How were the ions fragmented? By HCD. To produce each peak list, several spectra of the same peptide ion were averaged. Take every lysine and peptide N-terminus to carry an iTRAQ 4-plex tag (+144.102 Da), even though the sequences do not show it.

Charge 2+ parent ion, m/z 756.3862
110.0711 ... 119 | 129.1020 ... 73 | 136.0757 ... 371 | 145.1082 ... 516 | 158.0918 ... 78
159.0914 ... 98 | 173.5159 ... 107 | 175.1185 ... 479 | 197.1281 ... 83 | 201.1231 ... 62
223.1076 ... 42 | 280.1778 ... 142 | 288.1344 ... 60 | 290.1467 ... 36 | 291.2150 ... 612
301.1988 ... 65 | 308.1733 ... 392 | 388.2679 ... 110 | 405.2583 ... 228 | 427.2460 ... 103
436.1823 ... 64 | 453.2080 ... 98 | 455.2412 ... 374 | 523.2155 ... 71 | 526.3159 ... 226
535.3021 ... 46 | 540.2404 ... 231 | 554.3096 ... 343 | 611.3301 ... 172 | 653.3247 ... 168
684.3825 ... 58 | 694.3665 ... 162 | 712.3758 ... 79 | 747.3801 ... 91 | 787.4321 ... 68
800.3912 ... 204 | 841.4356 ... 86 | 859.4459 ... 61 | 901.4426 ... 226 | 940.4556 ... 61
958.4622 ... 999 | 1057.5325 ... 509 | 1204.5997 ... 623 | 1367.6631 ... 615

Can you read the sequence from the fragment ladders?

The 2+ precursor at m/z 756.3862 corresponds to a neutral mass of 1510.758 Da.

y series, read from the C-terminus, starting from water plus a proton (19.018):
y1 175.1185: +156.1007 = R
y2 290.1467: +115.0282 = D
y3 453.2080: +163.0613 = Y
y4 540.2404: +87.0324 = S
y5 653.3247: +113.0843 = L/I
y6 800.3912: +147.0665 = F
y7 901.4426: +101.0514 = T
y8 958.4622: +57.0196 = G
y9 1057.5325: +99.0703 = V
y10 1204.5997: +147.0672 = F
Whole peptide (MH+) minus the last y ion: 307.17 = Y with the terminal +144.10

b ladder, starting at 1.007 for a proton, read from the N-terminus:
b1 308.1733: +307.1660 = Y with the terminal +144.10
b2 455.2412: +147.0679 = F
b3 554.3096: +99.0684 = V
b4 611.3301: +57.0205 = G
b5 712.3758: +101.0457 = T
b6 859.4459: +147.0701 = F

The sequence assigned to this spectrum is YFVGTFLSYDR, and its computed mass is 1510.758 Da. The masses do not tell L from I, so that choice is not read from the ladders.

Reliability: 0.99
Peak identities:
  136.0757 imm. Y
  145.1082 tag ion
  158.0918 y1-NH3
  175.1185 y1
  201.1231 internal LS
  280.1778 a1
  290.1467 y2
  308.1733 b1
  427.2460 a2
  436.1823 y3-NH3
  453.2080 y3
  455.2412 b2
  523.2155 y4-NH3
  526.3159 a3
  540.2404 y4
  554.3096 b3
  611.3301 b4
  653.3247 y5
  684.3825 a5
  694.3665 b5-H2O
  712.3758 b5
  747.3801 p-H2O²⁺
  800.3912 y6
  841.4356 b6-H2O
  859.4459 b6
  901.4426 y7
  940.4556 y8-H2O
  958.4622 y8
  1057.5325 y9
  1204.5997 y10